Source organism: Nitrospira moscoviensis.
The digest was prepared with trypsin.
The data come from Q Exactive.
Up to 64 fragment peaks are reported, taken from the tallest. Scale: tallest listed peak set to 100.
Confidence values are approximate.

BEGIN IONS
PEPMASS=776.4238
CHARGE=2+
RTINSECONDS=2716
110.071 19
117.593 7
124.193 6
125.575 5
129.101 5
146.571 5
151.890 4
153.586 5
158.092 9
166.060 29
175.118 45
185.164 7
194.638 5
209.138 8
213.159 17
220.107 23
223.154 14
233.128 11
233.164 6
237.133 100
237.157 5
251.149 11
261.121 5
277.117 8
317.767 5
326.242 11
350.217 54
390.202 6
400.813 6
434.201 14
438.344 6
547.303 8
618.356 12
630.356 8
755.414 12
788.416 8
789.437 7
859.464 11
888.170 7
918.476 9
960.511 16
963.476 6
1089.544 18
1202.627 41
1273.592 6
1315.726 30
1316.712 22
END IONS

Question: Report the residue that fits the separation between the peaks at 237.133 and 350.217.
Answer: That is a gap of 113.084, so it matches leucine or isoleucine (L/I) (residue mass 113.084).

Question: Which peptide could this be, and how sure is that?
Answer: VHILETASAGPLSTR - 99%

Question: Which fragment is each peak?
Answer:
175.118 → y1
630.356 → y6
788.416 → y8
859.464 → y9
960.511 → y10
1089.544 → y11
1202.627 → y12
1315.726 → y13
237.133 → b2
350.217 → b3
158.092 → y1-17
209.138 → a2
223.154 → internal HI-28
251.149 → internal HI
110.071 → immonium H

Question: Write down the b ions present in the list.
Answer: b2 and b3.

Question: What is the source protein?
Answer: Sigma-54 dependent transcriptional regulator (NITMOv2_0015, A0A0K2G6I8), residues 88 to 102.

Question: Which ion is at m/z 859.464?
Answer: m/z 859.464 = y9; the last 9 residues (ASAGPLSTR), charge 1+.

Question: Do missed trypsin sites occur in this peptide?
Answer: Zero.